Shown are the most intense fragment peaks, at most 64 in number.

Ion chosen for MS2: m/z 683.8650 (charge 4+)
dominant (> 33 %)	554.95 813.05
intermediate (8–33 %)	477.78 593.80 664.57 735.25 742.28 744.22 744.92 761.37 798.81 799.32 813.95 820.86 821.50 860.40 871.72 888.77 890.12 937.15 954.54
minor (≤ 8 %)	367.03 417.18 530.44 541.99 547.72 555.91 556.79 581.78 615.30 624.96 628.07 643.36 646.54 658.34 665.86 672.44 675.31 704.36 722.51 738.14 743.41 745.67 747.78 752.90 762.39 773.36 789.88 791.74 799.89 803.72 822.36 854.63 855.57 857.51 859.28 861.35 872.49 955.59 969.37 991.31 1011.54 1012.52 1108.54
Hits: {"(tmt)-PTIYGVMTHEEHPGPDVLLLER": "confident"}
Mods: a TMT 6/10/11-plex tag on the N-terminus; Precursor error: +3.8 ppm; Explained intensity: 61%; Bonds covered: 13 of 21; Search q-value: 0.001; Organism: Escherichia coli; Neutral mass: 2731.431 Da; Peptide ends: one end was not made by the enzyme
Fragment matches: 417.18: y(3); 477.78: y(8)²⁺; 554.95: y(10)²⁺; 593.80: b(14)³⁺; 643.36: y(5); 664.57: b(16)³⁺; 704.36: b(4); 735.25: b(18)³⁺ or b(11)-H2O²⁺; 742.28: y(6); 744.22: b(11)²⁺; 761.37: b(5); 762.39: b(5) isotope; 813.05: b(12)²⁺; 820.86: y(14)²⁺; 857.51: y(7); 860.40: b(6); 871.72: y(15)²⁺; 890.12: b(14)²⁺; 937.15: y(16)²⁺; 954.54: y(8); 955.59: y(8) isotope; 1011.54: y(9); 1108.54: y(10)

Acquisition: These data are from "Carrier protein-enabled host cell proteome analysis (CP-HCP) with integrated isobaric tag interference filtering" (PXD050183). Sample: Escherichia coli. Sample details: strain: DH5-alpha; material: cell lysate digest; medium: LB broth. Proteins were subjected to digestion with trypsin. Instrument used: Orbitrap Fusion. Fragmentation used: CID. Fragment masses are of low resolution, good to about 0.5 m/z.